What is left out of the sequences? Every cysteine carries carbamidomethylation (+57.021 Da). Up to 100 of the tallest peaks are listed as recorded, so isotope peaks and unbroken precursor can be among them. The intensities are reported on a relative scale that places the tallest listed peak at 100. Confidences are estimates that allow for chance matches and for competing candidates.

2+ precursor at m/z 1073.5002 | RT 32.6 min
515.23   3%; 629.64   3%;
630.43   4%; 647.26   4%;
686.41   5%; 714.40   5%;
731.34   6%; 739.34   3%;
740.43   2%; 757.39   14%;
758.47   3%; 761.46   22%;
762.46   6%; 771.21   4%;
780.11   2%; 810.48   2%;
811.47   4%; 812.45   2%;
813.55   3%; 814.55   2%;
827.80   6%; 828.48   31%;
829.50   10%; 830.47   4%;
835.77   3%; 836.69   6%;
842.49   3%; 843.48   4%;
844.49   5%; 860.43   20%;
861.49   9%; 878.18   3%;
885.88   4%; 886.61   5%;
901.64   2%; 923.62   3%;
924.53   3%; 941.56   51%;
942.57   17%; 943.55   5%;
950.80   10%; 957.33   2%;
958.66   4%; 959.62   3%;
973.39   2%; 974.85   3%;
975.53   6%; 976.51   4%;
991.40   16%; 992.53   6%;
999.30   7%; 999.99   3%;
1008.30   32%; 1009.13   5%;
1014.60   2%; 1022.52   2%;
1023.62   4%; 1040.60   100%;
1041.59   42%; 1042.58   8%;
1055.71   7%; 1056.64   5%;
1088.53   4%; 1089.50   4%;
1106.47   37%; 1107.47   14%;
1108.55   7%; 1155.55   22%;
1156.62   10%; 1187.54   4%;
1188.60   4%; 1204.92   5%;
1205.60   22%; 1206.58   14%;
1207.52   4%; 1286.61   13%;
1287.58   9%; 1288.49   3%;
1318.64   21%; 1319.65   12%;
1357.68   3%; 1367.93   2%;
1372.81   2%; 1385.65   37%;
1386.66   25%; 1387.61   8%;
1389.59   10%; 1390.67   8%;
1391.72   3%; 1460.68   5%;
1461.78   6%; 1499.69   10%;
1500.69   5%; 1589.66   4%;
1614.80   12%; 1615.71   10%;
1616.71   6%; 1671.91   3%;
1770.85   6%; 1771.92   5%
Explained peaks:
647.26: y_6
686.41: b_6
739.34: b_7-H2O
757.39: b_7
758.47: b_7 iso1
761.46: y_7
762.46: y_7 iso1
810.48: b_8-H2O
811.47: b_8-NH3
812.45: b_8-NH3 iso1
828.48: b_8
829.50: b_8 iso1
842.49: y_8-H2O
843.48: y_8-NH3
860.43: y_8
861.49: y_8 iso1
924.53: b_9-NH3
941.56: b_9
942.57: b_9 iso1
973.39: y_9-H2O
991.40: y_9
992.53: y_9 iso1
1008.30: b_19²⁺
1022.52: b_10-H2O
1023.62: b_10-NH3
1040.60: b_10
1041.59: b_10 iso1
1088.53: y_10-H2O
1106.47: y_10
1107.47: y_10 iso1
1155.55: b_11
1156.62: b_11 iso1
1187.54: y_11-H2O
1205.60: y_11
1206.58: y_11 iso1
1286.61: b_12
1287.58: b_12 iso1
1318.64: y_12
1319.65: y_12 iso1
1357.68: a_13
1385.65: b_13
1386.66: b_13 iso1
1389.59: y_13
1390.67: y_13 iso1
1460.68: y_14
1499.69: b_14
1500.69: b_14 iso1
1614.80: b_15
1615.71: b_15 iso1
1671.91: b_16
1770.85: b_17
1771.92: b_17 iso1
Peptide candidates:
1) GKDQQEAALVDMVNDGVEDL, confident
Modifications: none; Calculated mass: 2144.9896 Da; Precursor mass error: -1.7 ppm; Intensity explained: 78%; Backbone bonds with an ion: 13 of 19; Neutral mass: 2144.986 Da

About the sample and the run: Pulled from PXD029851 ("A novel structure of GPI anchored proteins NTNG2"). Source organism: Homo sapiens. Conditions of this sample: strain: Expi293F; material: purified protein from PI-PLC-released cell supernatant; genotype: transient expression of HA-NTNG2; extract: HA affinity purification, in-gel chymotrypsin digest. Protease used: chymotrypsin. These spectra were measured on LTQ Orbitrap Velos. Expect fragment mass errors of up to 0.5 m/z.